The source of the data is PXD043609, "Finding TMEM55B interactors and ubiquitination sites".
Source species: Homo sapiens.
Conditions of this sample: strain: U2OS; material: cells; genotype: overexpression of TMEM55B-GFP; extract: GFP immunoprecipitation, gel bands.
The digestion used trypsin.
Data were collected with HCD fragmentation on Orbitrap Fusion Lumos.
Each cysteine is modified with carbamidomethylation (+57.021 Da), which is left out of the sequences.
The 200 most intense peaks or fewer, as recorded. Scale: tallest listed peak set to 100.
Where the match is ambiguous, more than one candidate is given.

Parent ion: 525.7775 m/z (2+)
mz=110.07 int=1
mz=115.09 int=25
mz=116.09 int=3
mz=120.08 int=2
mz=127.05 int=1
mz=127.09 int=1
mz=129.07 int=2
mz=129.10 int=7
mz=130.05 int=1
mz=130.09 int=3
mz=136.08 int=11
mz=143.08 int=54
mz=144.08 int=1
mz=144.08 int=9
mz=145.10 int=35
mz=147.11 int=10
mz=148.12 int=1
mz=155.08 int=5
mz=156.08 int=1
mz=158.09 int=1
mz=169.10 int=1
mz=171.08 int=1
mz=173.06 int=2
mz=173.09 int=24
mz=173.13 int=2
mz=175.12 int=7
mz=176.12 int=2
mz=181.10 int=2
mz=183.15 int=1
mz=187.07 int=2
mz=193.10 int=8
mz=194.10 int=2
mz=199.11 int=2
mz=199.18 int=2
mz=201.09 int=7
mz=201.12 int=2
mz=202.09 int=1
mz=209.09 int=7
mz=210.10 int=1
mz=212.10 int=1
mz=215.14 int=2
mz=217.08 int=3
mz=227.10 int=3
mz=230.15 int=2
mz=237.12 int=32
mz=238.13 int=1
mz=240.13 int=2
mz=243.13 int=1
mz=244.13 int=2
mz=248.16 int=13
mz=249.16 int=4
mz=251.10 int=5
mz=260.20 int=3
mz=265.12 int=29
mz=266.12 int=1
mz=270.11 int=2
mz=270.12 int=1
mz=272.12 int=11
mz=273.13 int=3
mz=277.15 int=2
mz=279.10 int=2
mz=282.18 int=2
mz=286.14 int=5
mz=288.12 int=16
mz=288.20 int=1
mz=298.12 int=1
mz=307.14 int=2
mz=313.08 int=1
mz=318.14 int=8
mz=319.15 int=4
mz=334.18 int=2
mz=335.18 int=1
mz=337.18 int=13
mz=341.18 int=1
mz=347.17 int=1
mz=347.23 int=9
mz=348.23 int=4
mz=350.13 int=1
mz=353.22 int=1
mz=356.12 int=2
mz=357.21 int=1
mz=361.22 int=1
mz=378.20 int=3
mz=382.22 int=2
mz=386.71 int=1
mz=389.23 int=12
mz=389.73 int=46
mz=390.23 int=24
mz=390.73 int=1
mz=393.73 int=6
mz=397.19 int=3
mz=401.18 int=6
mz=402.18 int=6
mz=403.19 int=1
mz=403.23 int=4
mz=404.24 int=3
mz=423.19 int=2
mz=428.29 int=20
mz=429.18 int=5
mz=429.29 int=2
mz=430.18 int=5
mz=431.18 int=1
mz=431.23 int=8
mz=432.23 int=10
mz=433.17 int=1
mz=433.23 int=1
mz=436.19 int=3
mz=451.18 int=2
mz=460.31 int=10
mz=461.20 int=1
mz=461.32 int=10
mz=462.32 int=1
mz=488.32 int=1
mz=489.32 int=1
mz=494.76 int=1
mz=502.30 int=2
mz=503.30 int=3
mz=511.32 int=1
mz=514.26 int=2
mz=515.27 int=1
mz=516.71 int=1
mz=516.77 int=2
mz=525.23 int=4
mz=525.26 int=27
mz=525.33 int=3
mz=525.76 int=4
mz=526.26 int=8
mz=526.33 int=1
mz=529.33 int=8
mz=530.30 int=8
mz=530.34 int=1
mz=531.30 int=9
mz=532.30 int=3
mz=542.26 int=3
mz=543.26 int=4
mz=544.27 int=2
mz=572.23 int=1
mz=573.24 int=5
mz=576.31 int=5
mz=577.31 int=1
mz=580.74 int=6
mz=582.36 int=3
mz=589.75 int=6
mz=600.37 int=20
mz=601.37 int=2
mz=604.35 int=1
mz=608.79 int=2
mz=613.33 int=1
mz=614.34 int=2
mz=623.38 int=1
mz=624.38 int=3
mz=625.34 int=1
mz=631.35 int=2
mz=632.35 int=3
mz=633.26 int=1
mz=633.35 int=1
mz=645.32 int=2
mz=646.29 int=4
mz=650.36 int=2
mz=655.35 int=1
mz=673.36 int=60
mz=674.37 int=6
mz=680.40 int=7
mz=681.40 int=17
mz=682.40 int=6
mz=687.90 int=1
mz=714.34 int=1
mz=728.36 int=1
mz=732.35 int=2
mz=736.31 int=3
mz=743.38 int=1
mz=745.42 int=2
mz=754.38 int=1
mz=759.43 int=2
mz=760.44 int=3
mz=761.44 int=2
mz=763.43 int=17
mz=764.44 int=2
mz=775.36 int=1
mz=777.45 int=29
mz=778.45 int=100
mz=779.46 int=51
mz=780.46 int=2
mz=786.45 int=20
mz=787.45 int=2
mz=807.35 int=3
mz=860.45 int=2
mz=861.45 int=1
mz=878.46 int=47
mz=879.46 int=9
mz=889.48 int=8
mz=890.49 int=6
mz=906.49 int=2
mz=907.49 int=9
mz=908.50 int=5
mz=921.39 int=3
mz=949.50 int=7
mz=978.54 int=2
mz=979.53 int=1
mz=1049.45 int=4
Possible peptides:
- TADYATPALK (prob. 99%)
PTMs: none
Molecular formula: C47H75N11O16
Intensity explained: 21%
Bonds covered: 8 of 9
Source protein: Protein dispatched homolog 1 (DISP1, Q96F81)
Residues: 441-450
Neutral mass: 1049.540 Da
Peaks accounted for: 129.10 -> y1-H2O | 130.09 -> y1-NH3 | 136.08 -> Y immonium | 145.10 -> a2 | 147.11 -> y1 | 148.12 -> y1 isotope | 155.08 -> b2-H2O | 156.08 -> b2-H2O isotope | 173.09 -> b2 | 260.20 -> y2 | 270.11 -> b3-H2O | 282.18 -> internal PAL | 288.12 -> b3 | 341.18 -> internal ATPA | 350.13 -> internal ADY | 382.22 -> y7^2 | 423.19 -> a4 | 428.29 -> y4 | 429.29 -> y4 isotope | 433.17 -> b4-H2O | 451.18 -> b4 | 511.32 -> y5-H2O | 516.77 -> prec-H2O^2 | 529.33 -> y5 | 530.34 -> y5 isotope | 582.36 -> y6-H2O | 600.37 -> y6 | 601.37 -> y6 isotope | 745.42 -> y7-H2O | 763.43 -> y7 | 764.44 -> y7 isotope | 860.45 -> y8-H2O | 861.45 -> y8-H2O isotope | 878.46 -> y8 | 879.46 -> y8 isotope | 949.50 -> y9